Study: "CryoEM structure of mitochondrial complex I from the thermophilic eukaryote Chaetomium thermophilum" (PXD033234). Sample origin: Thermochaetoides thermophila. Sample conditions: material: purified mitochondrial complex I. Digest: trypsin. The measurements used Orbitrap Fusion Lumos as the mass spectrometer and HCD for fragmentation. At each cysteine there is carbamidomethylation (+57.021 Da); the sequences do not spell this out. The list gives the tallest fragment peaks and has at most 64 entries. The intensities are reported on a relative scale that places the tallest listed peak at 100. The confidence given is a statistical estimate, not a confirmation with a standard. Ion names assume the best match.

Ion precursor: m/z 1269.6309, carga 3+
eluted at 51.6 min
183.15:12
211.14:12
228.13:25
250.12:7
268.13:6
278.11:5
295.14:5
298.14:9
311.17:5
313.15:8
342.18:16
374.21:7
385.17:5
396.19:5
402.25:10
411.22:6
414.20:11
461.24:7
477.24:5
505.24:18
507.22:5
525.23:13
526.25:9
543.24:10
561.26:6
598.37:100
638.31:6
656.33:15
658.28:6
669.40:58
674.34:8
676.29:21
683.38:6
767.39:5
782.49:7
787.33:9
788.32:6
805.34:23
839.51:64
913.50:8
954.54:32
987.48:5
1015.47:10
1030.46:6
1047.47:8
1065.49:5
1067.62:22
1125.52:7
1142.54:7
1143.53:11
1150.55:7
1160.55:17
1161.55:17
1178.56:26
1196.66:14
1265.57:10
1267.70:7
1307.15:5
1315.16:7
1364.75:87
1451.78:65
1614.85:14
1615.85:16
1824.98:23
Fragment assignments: 402.25 y3; 598.37 y5; 669.40 y6; 782.49 y7; 839.51 y8; 954.54 y9; 1067.62 y10; 1196.66 y11; 1267.70 y12; 1364.75 y13; 1451.78 y14; 1614.85 y15; 1824.98 y17; 1315.16 y24^2; 228.13 b2; 342.18 b3; 505.24 b4; 1065.49 b10; 1178.56 b11; 1047.47 b10-H2O; 1160.55 b11-H2O; 1161.55 b11-NH3; 477.24 a4; 183.15 int(IP-CO); 211.14 int(IP); 250.12 int(NY-CO); 278.11 int(NY); 295.14 int(PSQ-H2O); 298.14 int(PAE); 311.17 int(PVN); 313.15 int(PSQ); 374.21 int(PLY); 385.17 int(SPAE); 411.22 int(PAEL); 414.20 int(PSQT); 461.24 int(PLYS); 526.25 int(PAELN(deam)); 561.26 int(PSQTF); 676.29 int(PSQTFD); 1615.85 y15 iso1
Peptide call: NLNYPSTSSTIPSQTFDEPLYSPAELN(deam)GLAPVNLR [0.99]
Mods: deamidation on N27 | Theoretical neutral mass: 3805.8687 Da | Error: +0.6 ppm | Matched intensity: 80% | Bond coverage: 18 of 34 | From protein: methylcrotonoyl-CoA carboxylase (CTHT_0013320, G0S1E6) | Measured neutral mass: 3805.871 Da | Residues the ladder does not order: N1-L2, P5-T10, P12-E18, P19-L20, P31-V32, N33-R35